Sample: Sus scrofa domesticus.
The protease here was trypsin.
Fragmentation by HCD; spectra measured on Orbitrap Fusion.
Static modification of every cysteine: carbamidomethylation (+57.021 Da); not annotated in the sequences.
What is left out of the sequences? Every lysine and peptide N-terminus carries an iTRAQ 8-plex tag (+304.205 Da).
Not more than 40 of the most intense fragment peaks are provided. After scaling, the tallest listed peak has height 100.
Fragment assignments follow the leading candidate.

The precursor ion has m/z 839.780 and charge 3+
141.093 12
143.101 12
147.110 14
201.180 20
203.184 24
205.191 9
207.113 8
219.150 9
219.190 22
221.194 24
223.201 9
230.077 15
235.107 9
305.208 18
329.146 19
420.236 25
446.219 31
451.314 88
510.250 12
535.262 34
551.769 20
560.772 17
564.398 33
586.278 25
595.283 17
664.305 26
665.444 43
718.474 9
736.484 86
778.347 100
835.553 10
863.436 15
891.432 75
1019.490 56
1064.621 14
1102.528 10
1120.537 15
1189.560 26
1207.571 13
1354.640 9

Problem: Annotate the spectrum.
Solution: 451.314 y1; 564.398 y2; 665.444 y3; 736.484 y4; 835.553 y5; 1064.621 y7; 420.236 b1; 535.262 b2; 664.305 b3; 778.347 b4; 891.432 b5; 1019.490 b6; 1120.537 b7; 1207.571 b8; 1354.640 b9; 718.474 y4-H2O; 1102.528 b7-H2O; 1189.560 b8-H2O; 863.436 a5; 207.113 SF-CO internal; 230.077 DN internal; 235.107 SF internal; 329.146 VDN internal

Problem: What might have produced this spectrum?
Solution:
#1 DDENLQTSFVDNVATLK (almost certain)

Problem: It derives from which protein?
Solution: Titin (A0A480SN35), residues 1684 to 1700 (not unique: other genes encoding it, 4).

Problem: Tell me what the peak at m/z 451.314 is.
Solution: The ion at m/z 451.314 is y1, corresponding to the last residue (K), charge 1+.

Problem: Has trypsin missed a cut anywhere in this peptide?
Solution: None were missed.

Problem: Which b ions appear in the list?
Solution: b1, b2, b3, b4, b5, b6, b7, b8 and b9.